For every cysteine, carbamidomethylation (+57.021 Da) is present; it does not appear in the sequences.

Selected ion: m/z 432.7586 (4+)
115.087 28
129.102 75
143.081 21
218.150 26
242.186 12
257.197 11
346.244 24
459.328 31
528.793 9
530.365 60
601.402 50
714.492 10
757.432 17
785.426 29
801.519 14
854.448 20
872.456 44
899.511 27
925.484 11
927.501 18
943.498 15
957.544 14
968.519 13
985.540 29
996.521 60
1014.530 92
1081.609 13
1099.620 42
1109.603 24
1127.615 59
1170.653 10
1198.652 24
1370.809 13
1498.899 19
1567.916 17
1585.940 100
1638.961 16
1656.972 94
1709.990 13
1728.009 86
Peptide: AASKERNGLSLAALKKA - confident
PTMs: none; Monoisotopic mass: 1727.0054 Da; Mass error: -0.0 ppm; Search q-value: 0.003; Protein match: Histone H1.5 (H1-5, P16401); Location: 52-68; Observed mass: 1727.005 Da
Assigned peaks: a2 (115.087), b2 (143.081), y2 (218.150), internal LK (242.186), internal KK (257.197), y3 (346.244), y4 (459.328), y5 (530.365), y6 (601.402), y7 (714.492), y8 (801.519), b9 (927.501), b10-H2O (996.521), b10 (1014.530), a11 (1099.620), b11-H2O (1109.603), b11 (1127.615), a12 (1170.653), b12 (1198.652), y13 (1370.809), y14 (1498.899), y15-H2O (1567.916), y15 (1585.940), b16 (1638.961), y16 (1656.972), precursor (1728.009)

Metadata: This sample is of Homo sapiens origin. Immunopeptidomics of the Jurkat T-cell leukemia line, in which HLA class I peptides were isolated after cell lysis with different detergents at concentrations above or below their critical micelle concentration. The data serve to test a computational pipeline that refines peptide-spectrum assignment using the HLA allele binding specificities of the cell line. Experimental condition: strain: Jurkat; material: cells; health: T-cell acute lymphoblastic leukemia; treatment: lysis with sodium deoxycholate; dose: 0.25% (w/v); extract: HLA class I immunoprecipitation (W6/32); fraction: pooled odd fractions. Keep in mind that nobody digested this sample with a protease before measuring it. The peptides were measured on Orbitrap Fusion Lumos.